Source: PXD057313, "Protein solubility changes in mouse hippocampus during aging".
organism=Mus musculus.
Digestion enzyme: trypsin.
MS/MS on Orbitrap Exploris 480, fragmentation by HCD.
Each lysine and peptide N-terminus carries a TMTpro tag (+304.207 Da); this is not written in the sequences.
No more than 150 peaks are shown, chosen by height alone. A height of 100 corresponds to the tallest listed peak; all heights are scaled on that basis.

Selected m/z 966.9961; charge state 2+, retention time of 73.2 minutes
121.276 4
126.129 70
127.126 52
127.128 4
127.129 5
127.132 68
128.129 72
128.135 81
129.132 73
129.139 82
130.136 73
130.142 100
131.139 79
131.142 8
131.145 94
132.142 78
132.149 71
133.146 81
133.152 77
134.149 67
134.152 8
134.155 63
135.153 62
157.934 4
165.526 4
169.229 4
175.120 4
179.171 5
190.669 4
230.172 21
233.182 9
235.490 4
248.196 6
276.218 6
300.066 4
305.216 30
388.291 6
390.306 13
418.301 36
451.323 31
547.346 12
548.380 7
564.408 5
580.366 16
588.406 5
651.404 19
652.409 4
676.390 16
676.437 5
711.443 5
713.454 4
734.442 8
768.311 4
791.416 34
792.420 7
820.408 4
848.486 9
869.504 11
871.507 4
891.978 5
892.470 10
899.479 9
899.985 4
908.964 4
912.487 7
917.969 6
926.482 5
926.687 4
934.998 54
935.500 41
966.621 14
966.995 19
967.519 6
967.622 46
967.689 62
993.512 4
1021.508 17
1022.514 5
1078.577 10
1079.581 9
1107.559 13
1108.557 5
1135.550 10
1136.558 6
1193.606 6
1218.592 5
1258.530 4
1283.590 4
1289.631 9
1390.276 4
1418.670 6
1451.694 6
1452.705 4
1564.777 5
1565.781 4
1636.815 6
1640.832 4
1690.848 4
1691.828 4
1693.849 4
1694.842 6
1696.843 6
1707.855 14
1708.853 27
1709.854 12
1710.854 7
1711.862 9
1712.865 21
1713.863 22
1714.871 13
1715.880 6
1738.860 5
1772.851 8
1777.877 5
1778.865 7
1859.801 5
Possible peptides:
- IEEDTENM[+15.9949]AEK | 99%
Elemental formula: C68[13C]14H135N15[15N]4O31S
Calculated mass: 1931.9643 Da
Error: +6.9 ppm
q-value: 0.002
Organism: Mus musculus
Observed mass: 1931.978 Da
Residues whose order the peaks leave open: none
Fragment ions: 451.323 (y1) | 580.366 (y2) | 651.404 (y3) | 912.487 (y5) | 418.301 (b1) | 547.346 (b2) | 676.390 (b3) | 791.416 (b4) | 892.470 (b5) | 1021.508 (b6) | 1135.550 (b7) | 734.442 (y4-CH4SO) | 848.486 (y5-CH4SO) | 1078.577 (y7-CH4SO) | 1193.606 (y8-CH4SO) | 1451.694 (y10-CH4SO) | 1218.592 (b8-CH4SO) | 1289.631 (b9-CH4SO) | 1418.670 (b10-CH4SO) | 390.306 (a1) | 993.512 (a6) | 1107.559 (a7) | 934.998 (precursor-CH4SO++) | 966.995 (precursor++) | 305.216 (whole tag) | 126.129 (tag reporter) | 127.126 (tag reporter) | 127.128 (tag reporter) | 127.129 (tag reporter) | 127.132 (tag reporter) | 128.129 (tag reporter) | 128.135 (tag reporter) | 129.132 (tag reporter) | 129.139 (tag reporter) | 130.136 (tag reporter) | 130.142 (tag reporter) | 131.139 (tag reporter) | 131.142 (tag reporter) | 131.145 (tag reporter) | 132.142 (tag reporter) | 132.149 (tag reporter) | 133.146 (tag reporter) | 133.152 (tag reporter) | 134.149 (tag reporter) | 134.152 (tag reporter) | 134.155 (tag reporter) | 135.153 (tag reporter) | 652.409 (y3 iso1) | 792.420 (b4 iso1) | 935.500 (precursor-CH4SO++ iso1) | 1022.514 (b6 iso1) | 1079.581 (y7-CH4SO iso1) | 1108.557 (a7 iso1) | 1136.558 (b7 iso1) | 1452.705 (y10-CH4SO iso1)